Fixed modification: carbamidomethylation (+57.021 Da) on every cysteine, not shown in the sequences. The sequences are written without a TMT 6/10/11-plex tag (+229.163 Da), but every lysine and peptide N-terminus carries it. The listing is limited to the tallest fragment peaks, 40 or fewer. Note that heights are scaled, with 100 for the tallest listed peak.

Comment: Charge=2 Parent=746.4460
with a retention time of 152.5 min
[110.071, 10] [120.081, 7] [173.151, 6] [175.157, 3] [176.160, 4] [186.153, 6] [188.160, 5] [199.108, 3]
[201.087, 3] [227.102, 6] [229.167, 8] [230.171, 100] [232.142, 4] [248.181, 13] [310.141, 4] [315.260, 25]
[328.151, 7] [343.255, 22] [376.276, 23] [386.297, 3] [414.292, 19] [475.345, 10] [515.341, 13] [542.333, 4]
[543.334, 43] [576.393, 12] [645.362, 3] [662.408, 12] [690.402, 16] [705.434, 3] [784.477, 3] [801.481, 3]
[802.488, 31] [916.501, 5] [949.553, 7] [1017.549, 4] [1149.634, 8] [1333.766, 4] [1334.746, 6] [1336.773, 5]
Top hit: IAEFPETVK
Certainty: 99%
Modified residues: only the fixed ones
Elemental formula: C64[13C]8H116N12[15N]2O19
Precursor mass error: +1.6 ppm
Intensity explained: 82%
Bonds covered: 8 of 8
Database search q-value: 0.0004
From protein: Gem-associated protein 5 (Gemin5, B7ZN04)
Organism: Mus musculus
Marked peaks: intact tag = 230.171, b3 = 543.334, y5 = 802.488, a1 = 315.260, y1 = 376.276, b1 = 343.255, b2 = 414.292, b4 = 690.402, a3 = 515.341, a4 = 662.408, y3 = 576.393, y2 = 475.345, y8 = 1149.634, y6 = 949.553, imm. F = 120.081, int. PET = 328.151, int. PE = 227.102, b6 = 916.501, int. PET-H2O = 310.141, b7 = 1017.549, y4 = 705.434, y5-H2O = 784.477, int. PE-CO = 199.108, a2 = 386.297, int. AE = 201.087

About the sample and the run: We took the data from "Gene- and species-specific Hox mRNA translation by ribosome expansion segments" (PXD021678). The biological source of the sample is Mus musculus. The study asks how a stem-loop in the 5' UTR of mouse Hoxa9 mRNA recruits ribosomes through rRNA expansion segment ES9S. RNA-protein complexes were pulled down with 4xS1m-aptamer fusion RNAs (Hoxa9 elements P3 and P4 in C3H/10T1/2 cell lysate; Hoxa9 IRES180 and an unrelated viral IRES in E11.5 embryo lysate) against an aptamer-only control, and quantified by TMT 6plex. Experimental condition: strain: C3H/10T1/2; material: cell lysate; extract: 4xS1m aptamer RNA pulldown, RNase A eluate. Proteins were digested with trypsin. MS/MS on LTQ Orbitrap Elite, fragmentation by HCD.